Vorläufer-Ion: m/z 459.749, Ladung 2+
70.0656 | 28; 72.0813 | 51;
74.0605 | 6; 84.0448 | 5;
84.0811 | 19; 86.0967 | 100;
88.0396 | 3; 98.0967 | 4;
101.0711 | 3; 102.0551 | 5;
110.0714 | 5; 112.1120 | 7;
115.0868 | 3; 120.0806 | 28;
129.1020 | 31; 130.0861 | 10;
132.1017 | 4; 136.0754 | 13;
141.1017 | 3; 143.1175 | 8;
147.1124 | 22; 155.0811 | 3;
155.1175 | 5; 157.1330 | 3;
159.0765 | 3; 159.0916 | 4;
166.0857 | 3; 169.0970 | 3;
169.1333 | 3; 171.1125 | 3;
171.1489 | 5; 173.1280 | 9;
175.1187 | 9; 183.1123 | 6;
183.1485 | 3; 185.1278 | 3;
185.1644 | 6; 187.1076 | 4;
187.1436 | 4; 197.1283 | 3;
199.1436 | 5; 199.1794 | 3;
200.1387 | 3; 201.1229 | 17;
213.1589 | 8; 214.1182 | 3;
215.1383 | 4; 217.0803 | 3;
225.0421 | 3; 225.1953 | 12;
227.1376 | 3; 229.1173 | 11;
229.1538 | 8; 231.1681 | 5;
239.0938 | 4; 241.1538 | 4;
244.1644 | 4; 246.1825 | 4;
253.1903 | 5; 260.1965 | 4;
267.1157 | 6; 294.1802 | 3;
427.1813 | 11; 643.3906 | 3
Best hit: [+26.0157]-VGDEVFVK
Estimated confidence: low, 50%
Observed mass: 917.483 Da
Matched peaks: 147.1124 is y_1, 246.1825 is y_2, 183.1123 is b_2, 427.1813 is b_4, 129.1020 is y_1-H2O, 130.0861 is y_1-NH3, 229.1538 is y_2-NH3, 98.0967 is a_1, 155.1175 is a_2, 72.0813 is imm. V, 84.0448 is imm. E-H2O, 84.0811 is imm. K-NH3, 88.0396 is imm. D, 102.0551 is imm. E, 120.0806 is imm. F

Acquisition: Digestion of the proteins employed trypsin. The mass spectrometer used was Q Exactive Plus, with HCD as the fragmentation method.